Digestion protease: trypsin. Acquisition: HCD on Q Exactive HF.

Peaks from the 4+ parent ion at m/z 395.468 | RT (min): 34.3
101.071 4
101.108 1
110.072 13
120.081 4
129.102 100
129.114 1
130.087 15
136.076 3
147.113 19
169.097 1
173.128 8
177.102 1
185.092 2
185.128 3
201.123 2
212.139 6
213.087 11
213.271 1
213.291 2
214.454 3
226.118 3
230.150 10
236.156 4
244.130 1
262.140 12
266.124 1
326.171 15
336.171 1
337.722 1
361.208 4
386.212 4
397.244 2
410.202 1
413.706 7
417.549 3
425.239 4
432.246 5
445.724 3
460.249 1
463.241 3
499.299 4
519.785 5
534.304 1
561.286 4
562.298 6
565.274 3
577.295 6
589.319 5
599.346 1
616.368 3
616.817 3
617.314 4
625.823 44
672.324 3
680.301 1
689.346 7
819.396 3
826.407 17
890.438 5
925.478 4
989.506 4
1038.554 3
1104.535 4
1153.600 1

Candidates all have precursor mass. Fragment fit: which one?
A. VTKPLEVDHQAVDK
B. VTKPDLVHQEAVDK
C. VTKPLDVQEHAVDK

Best fit: B
The matched b and y ions number 10 for A, 17 for B and 14 for C.

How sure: high, 99%
Assignments:
101.071: Imm-Q
101.108: Imm-K
110.072: Imm-H
129.102: y1-H2O
130.087: y1-NH3
147.113: y1
173.128: a2
185.092: internal PD-CO
201.123: b2
212.139: internal TK-H2O
213.087: internal PD
230.150: internal TK
244.130: y2-H2O
262.140: y2
266.124: internal HQ
326.171: internal PDL
336.171: y6-H2O++
361.208: y3
413.706: y7++
417.549: y11+++
425.239: internal PDLV
432.246: y4
460.249: y12+++
463.241: y8++
519.785: y9++
561.286: y5
562.298: internal PDLVH
577.295: y10++
616.817: y11-H2O++
617.314: y11-NH3++
625.823: y11++
672.324: y6-NH3
689.346: y6
826.407: y7
925.478: y8
1038.554: y9